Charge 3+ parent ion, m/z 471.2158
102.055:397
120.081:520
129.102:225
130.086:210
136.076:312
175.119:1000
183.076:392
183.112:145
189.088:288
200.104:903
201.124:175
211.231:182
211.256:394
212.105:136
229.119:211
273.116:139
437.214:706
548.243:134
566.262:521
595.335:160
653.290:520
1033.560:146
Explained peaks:
- 175.119: y1
- 200.104: b2
- 437.214: y3
- 566.262: y4
- 120.081: F immonium
- 653.290: y5
- 102.055: E immonium
- 183.076: b2-NH3
- 189.088: int TS
- 229.119: int VE
- 201.124: int VE-CO
- 548.243: y4-H2O
ID: AQVEETTSEFDR
Certainty: high
Competing matches: none in contention
Modified residues: none | Molecular formula: C58H90N16O25 | Monoisotopic mass: 1410.6263 Da | Precursor error: -0.5 ppm | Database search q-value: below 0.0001 | Source protein: Chaperonin GroEL (groEL, P28598) | Position in protein: 349-360 | Organism: Bacillus subtilis | Neutral mass: 1410.626 Da | Order not shown by the fragments: A1-Q2, V3-T7, F10-D11

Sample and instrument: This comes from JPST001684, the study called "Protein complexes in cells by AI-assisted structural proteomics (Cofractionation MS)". The sample was obtained from Bacillus subtilis subsp. subtilis str. 168. The study maps protein–protein interactions in Bacillus subtilis by combining in-cell crosslinking MS, co-fractionation MS and AlphaFold-Multimer structure prediction. In this co-fractionation dataset, lysates of cells crosslinked in vivo with DSSO and of untreated cells (three replicates each) were separated by size exclusion chromatography and fractions analysed by label-free LC-MS/MS to compare co-elution profiles. The sample: strain: 168. The peptides come from proteins digested with trypsin. Recorded on Q Exactive.